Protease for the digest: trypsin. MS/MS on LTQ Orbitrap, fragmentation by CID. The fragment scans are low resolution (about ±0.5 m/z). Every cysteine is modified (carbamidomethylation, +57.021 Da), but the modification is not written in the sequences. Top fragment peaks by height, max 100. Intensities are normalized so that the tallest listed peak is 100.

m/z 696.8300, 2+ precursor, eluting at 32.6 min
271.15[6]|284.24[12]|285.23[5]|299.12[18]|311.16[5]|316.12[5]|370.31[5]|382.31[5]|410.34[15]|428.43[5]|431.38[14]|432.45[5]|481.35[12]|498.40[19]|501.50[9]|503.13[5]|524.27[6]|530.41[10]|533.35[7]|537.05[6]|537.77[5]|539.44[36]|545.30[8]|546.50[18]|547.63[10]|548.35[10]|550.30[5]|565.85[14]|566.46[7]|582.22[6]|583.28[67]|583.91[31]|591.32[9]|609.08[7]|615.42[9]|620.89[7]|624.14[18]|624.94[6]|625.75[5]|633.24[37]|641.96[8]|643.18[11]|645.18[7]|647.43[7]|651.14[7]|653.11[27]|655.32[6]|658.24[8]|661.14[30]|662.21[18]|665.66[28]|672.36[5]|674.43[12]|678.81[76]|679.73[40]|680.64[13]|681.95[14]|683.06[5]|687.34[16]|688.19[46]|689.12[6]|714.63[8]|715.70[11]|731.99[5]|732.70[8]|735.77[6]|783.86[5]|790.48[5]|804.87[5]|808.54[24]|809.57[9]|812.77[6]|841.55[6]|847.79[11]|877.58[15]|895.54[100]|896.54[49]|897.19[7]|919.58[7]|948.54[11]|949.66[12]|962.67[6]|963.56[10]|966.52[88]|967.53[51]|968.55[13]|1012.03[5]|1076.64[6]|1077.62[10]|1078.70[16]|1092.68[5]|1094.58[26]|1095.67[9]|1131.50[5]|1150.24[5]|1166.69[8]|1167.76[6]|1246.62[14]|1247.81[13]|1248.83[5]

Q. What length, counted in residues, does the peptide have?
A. Length: 13 residues.

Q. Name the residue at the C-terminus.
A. Lysine [K].

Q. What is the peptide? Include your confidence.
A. GAVAQASFDDFHK (almost certain, 99%)

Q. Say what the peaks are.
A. 271.15 (a4), 284.24 (y2), 299.12 (b4), 410.34 (b5-NH3), 431.38 (y3), 432.45 (y3 13C), 481.35 (b6-NH3), 498.40 (b6), 546.50 (y4), 583.28 (y10 2+), 624.14 (b12 2+ or y11-H2O 2+), 633.24 (y11 2+), 661.14 (y5), 688.19 (prec-H2O 2+), 790.48 (y6-H2O), 808.54 (y6), 809.57 (y6 13C), 877.58 (y7-H2O), 895.54 (y7), 896.54 (y7 13C), 948.54 (y8-H2O), 962.67 (b10), 966.52 (y8), 967.53 (y8 13C), 1076.64 (y9-H2O), 1077.62 (y9-NH3), 1092.68 (b11-NH3), 1094.58 (y9), 1095.67 (y9 13C), 1246.62 (b12), 1247.81 (b12 13C)

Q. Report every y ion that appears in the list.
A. y2, y3, y4, y5, y6, y7, y8, y9, y10 and y11.